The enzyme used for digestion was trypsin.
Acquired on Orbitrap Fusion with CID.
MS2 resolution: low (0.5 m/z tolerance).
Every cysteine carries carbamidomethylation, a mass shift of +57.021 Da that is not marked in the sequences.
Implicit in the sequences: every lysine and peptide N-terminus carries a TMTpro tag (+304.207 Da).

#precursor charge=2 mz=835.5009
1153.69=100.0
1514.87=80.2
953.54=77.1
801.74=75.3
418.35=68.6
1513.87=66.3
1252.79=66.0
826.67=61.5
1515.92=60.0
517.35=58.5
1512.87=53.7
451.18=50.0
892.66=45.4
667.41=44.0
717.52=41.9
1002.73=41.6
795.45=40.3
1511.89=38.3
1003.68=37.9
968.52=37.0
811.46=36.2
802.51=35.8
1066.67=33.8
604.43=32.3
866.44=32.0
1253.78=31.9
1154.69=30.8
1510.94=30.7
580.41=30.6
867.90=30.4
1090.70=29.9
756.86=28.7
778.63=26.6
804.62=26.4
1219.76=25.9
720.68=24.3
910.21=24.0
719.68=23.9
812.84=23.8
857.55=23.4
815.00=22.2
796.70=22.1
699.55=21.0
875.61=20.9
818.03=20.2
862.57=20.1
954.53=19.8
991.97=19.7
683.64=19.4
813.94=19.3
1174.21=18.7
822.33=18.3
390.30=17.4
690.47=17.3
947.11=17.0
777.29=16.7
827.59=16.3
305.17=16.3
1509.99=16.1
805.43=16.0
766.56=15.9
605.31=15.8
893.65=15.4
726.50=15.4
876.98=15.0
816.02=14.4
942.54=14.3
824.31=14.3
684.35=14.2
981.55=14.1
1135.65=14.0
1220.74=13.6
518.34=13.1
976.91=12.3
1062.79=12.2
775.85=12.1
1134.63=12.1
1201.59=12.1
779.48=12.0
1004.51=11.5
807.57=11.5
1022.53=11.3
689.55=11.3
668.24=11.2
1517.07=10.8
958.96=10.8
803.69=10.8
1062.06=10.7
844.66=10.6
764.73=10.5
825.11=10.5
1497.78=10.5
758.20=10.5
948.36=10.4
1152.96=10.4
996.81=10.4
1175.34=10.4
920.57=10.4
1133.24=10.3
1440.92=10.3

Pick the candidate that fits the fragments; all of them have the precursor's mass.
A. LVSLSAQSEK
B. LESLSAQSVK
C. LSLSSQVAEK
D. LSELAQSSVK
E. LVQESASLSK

LVSLSAQSEK (A). b and y ions with a match: 18 for A, 5 for B, 7 for C, 6 for D and 6 for E.

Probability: 0.99
Assigned peaks:
mz,ion
390.30,a1
418.35,b1
517.35,b2
518.34,b2 isotope
580.41,y2
604.43,b3
605.31,b3 isotope
667.41,y3
668.24,y3 isotope
689.55,a4
699.55,b4-H2O
717.52,b4
795.45,y4
804.62,b5
805.43,b5 isotope
826.67,precursor-H2O^2+
857.55,b6-H2O
866.44,y5
875.61,b6
953.54,y6
954.53,y6 isotope
1066.67,y7
1090.70,b8
1135.65,y8-H2O
1153.69,y8
1154.69,y8 isotope
1219.76,b9
1220.74,b9 isotope
1252.79,y9
1253.78,y9 isotope